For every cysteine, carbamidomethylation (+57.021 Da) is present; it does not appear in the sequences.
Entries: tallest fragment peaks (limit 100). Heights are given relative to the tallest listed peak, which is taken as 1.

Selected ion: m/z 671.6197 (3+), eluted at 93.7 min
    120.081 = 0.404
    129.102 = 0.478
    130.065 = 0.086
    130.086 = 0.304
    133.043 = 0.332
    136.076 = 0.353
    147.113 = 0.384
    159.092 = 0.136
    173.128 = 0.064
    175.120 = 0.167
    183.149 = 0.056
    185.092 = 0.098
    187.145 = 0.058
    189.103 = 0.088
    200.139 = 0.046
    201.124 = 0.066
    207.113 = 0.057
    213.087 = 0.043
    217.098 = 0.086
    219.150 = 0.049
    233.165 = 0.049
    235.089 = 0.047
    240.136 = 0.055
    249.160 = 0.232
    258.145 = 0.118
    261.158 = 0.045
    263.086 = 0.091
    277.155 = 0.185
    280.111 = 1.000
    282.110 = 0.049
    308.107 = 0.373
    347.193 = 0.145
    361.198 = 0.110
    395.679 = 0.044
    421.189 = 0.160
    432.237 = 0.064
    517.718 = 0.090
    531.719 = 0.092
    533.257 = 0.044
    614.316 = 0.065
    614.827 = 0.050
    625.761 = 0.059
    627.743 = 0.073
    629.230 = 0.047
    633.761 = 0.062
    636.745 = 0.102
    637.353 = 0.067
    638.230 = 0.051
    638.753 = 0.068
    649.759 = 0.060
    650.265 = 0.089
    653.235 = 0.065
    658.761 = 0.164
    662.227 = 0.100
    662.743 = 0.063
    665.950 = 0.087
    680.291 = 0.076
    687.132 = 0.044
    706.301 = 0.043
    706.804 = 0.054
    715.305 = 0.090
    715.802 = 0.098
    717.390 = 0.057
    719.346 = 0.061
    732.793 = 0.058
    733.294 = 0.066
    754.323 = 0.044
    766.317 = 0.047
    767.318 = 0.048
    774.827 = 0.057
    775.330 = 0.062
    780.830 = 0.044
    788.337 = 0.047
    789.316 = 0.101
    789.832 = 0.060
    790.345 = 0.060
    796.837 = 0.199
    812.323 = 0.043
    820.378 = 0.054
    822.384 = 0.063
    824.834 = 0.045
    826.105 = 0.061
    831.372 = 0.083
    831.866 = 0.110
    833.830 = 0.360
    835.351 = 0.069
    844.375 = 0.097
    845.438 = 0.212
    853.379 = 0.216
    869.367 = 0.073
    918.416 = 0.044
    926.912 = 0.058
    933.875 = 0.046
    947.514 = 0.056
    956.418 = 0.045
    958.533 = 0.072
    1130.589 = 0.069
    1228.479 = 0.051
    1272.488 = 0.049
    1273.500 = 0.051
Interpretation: CFIYIPTEMTWADAEK and a calcium ion in place of two protons (+37.947 Da), position not fixed by the fragments
Confidence: 0.90
Fragment assignments:
120.081 imm. F
129.102 y1-18
130.086 y1-17
133.043 a1
136.076 imm. Y
147.113 y1
159.092 imm. W
233.165 FI-28 internal
249.160 IY-28 internal
258.145 y2-18
261.158 FI internal
277.155 IY internal
280.111 a2
308.107 b2
347.193 y3
421.189 b3
533.257 y5
649.759 y11-18^2
650.265 y11-18^2 M+1
658.761 y11^2
665.950 precursor-17^3
706.301 y12-18^2
706.804 y12-18^2 M+1
715.305 y12^2
715.802 y12^2 M+1
796.837 y13^2
820.378 y7
844.375 y14-18^2
853.379 y14^2
926.912 y15^2

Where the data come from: The biological material was derived from Dicentrarchus labrax. The sample: material: blood serum. Protease used: trypsin. The experiment used Orbitrap Exploris 480 as its mass spectrometer.